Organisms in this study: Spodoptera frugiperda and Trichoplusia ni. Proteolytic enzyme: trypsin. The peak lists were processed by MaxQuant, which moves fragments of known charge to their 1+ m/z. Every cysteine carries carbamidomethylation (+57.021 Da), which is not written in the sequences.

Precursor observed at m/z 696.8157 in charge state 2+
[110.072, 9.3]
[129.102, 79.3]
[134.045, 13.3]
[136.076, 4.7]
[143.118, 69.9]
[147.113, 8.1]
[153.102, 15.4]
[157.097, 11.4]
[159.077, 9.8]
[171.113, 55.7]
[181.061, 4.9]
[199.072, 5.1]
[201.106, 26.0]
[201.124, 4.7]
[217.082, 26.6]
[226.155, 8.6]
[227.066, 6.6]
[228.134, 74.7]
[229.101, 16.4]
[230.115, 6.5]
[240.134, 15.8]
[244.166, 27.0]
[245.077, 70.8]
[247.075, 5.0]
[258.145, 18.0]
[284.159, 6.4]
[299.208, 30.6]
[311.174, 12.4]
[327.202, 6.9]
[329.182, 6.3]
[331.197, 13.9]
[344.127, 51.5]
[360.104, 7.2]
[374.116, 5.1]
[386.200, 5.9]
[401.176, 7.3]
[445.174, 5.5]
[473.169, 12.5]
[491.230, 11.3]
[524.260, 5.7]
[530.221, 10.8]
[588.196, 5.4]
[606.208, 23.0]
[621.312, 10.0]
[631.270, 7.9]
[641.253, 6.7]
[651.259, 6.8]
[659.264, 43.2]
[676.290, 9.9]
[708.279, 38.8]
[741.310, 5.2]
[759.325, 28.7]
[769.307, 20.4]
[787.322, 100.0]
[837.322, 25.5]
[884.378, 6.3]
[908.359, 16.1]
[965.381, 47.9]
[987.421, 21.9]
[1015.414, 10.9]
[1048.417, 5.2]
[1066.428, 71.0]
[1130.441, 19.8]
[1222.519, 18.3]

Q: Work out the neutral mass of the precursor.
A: With 1.00728 as the proton mass, (m/z − 1.00728) × 2 = 1391.617 Da.

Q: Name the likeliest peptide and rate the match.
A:
1. AVGVTGAEGCCSPK (0.99)

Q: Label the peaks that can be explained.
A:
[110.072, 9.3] unassigned
[129.102, 79.3] y(1)-H2O
[134.045, 13.3] unassigned
[136.076, 4.7] unassigned
[143.118, 69.9] a(2)
[147.113, 8.1] y(1)
[153.102, 15.4] b(2)-H2O
[157.097, 11.4] unassigned
[159.077, 9.8] unassigned
[171.113, 55.7] b(2)
[181.061, 4.9] unassigned
[199.072, 5.1] unassigned
[201.106, 26.0] unassigned
[201.124, 4.7] unassigned
[217.082, 26.6] unassigned
[226.155, 8.6] y(2)-H2O
[227.066, 6.6] unassigned
[228.134, 74.7] b(3)
[229.101, 16.4] unassigned
[230.115, 6.5] internal-TGA
[240.134, 15.8] internal-GVT-H2O
[244.166, 27.0] y(2)
[245.077, 70.8] unassigned
[247.075, 5.0] unassigned
[258.145, 18.0] internal-GVT
[284.159, 6.4] unassigned
[299.208, 30.6] a(4)
[311.174, 12.4] unassigned
[327.202, 6.9] b(4)
[329.182, 6.3] internal-VTGA
[331.197, 13.9] y(3)
[344.127, 51.5] unassigned
[360.104, 7.2] unassigned
[374.116, 5.1] unassigned
[386.200, 5.9] unassigned
[401.176, 7.3] unassigned
[445.174, 5.5] unassigned
[473.169, 12.5] unassigned
[491.230, 11.3] y(4)
[524.260, 5.7] unassigned
[530.221, 10.8] unassigned
[588.196, 5.4] unassigned
[606.208, 23.0] unassigned
[621.312, 10.0] unassigned
[631.270, 7.9] unassigned
[641.253, 6.7] unassigned
[651.259, 6.8] y(5)
[659.264, 43.2] unassigned
[676.290, 9.9] unassigned
[708.279, 38.8] y(6)
[741.310, 5.2] unassigned
[759.325, 28.7] unassigned
[769.307, 20.4] unassigned
[787.322, 100.0] unassigned
[837.322, 25.5] y(7)
[884.378, 6.3] unassigned
[908.359, 16.1] y(8)
[965.381, 47.9] y(9)
[987.421, 21.9] unassigned
[1015.414, 10.9] unassigned
[1048.417, 5.2] y(10)-H2O
[1066.428, 71.0] y(10)
[1130.441, 19.8] unassigned
[1222.519, 18.3] y(12)

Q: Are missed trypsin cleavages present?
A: Zero.

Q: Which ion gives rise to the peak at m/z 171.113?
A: m/z 171.113 is assigned as b(2), that is, the first 2 residues (AV), charge 1+.